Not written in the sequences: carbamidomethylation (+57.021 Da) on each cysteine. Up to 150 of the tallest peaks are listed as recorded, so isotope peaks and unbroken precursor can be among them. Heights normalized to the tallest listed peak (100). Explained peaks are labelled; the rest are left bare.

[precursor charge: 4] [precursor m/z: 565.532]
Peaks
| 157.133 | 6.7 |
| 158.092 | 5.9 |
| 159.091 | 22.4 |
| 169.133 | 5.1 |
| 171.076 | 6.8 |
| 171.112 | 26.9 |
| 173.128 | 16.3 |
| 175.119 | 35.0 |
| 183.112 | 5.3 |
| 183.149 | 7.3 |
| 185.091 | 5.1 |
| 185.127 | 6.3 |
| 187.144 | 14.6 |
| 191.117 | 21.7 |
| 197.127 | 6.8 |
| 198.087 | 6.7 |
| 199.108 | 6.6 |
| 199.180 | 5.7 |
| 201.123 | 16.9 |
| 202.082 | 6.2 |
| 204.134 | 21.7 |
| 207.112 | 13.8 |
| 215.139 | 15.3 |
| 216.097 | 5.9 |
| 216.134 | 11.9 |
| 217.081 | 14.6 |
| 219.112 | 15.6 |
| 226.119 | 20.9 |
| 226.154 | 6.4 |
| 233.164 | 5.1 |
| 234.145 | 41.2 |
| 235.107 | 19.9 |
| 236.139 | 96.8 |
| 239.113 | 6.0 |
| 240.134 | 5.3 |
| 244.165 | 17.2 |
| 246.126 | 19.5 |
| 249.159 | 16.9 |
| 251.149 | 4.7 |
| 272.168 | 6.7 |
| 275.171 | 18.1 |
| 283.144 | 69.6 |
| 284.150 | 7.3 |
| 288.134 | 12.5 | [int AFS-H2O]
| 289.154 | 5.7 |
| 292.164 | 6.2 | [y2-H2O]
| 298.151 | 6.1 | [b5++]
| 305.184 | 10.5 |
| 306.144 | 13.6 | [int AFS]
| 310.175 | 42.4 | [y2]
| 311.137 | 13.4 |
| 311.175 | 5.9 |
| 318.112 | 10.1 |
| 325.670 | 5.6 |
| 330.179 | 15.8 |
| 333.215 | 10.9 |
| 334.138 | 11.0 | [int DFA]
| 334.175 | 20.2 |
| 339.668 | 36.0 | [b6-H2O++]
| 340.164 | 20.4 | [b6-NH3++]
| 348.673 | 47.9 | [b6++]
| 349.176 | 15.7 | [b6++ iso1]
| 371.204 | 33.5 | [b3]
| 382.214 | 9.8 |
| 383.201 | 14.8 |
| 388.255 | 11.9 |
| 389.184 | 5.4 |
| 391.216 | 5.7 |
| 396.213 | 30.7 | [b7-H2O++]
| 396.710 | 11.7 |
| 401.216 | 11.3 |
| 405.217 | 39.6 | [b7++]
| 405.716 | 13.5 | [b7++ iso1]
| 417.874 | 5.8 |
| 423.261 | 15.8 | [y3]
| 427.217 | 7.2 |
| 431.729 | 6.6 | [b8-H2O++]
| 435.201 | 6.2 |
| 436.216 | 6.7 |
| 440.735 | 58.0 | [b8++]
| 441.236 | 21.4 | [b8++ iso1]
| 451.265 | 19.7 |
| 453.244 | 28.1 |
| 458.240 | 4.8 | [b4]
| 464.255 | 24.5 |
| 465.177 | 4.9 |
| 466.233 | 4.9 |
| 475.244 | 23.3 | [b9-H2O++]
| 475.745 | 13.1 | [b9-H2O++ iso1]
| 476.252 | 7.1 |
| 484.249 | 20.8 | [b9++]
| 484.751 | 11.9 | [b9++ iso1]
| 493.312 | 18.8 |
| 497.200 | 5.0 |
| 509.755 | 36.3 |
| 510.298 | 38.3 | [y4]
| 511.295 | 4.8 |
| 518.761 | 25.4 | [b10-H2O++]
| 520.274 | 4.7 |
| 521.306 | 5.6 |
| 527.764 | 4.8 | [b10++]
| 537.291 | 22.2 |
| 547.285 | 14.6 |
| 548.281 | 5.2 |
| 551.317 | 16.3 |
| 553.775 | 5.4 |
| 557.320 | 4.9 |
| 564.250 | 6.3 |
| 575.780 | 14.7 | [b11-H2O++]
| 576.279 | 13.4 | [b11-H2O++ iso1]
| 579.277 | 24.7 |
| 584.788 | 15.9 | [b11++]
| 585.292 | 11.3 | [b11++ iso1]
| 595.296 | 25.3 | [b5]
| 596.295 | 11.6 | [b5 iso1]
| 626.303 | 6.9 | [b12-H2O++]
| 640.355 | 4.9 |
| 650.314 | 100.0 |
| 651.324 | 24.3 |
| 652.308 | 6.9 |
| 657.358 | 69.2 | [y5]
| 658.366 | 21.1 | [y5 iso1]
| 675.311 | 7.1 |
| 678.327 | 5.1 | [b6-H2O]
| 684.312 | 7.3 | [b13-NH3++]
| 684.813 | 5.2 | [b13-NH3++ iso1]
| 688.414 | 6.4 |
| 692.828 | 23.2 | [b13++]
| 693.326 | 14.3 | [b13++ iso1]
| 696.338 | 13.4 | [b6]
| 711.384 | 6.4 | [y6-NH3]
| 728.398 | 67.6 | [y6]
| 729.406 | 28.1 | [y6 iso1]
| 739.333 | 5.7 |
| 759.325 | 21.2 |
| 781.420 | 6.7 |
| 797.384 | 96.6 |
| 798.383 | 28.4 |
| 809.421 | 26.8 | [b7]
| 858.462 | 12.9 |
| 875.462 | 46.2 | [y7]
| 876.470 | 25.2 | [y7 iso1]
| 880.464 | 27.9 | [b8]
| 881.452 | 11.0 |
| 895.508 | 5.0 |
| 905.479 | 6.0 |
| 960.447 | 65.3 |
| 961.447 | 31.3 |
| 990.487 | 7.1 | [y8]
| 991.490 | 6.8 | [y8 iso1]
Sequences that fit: {"RVDSHTLASSNTDFAFSLYK": "secure, 99%"}
Modified residues: none
Formula: C100H151N27O33
Theoretical neutral mass: 2258.0968 Da
Share of listed intensity explained: 40%
Cleavages seen: 16 of 19
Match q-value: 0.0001

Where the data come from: Proteins were subjected to digestion with trypsin.